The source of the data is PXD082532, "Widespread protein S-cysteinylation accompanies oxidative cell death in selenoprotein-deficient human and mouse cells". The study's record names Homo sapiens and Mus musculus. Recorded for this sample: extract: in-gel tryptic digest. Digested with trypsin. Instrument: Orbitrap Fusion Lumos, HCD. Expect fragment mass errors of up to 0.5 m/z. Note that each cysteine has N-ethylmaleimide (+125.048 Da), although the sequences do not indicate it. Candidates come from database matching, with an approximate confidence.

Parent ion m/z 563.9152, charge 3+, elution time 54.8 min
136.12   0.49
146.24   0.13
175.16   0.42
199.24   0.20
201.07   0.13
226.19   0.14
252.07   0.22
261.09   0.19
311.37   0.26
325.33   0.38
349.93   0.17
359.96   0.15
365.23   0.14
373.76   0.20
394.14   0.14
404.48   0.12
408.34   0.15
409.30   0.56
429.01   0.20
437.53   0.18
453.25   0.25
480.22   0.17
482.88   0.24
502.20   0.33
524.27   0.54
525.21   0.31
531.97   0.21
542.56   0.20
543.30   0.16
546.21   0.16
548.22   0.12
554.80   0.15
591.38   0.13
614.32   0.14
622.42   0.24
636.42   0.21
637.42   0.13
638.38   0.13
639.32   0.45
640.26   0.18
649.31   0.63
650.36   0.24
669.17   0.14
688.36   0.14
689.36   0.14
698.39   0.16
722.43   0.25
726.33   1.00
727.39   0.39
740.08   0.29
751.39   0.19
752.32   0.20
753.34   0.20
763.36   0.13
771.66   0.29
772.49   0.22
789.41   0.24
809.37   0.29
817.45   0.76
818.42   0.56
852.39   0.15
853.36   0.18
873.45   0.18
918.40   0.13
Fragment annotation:
Y immonium	136.12
y1	175.16
b5 2+	325.33
b6 2+	373.76
b7 2+	409.30
y7 2+	437.53
y3	453.25
b8 2+	482.88
b4	502.20
y4	524.27
y5	639.32
y5 isotope	640.26
b5	649.31
b5 isotope	650.36
y6	726.33
y6 isotope	727.39
b7	817.45
y7	873.45
First choice: (+26)-FGDRFPAM(ox)SDAYDR [tentative, 60%]
Neutral mass: 1688.724 Da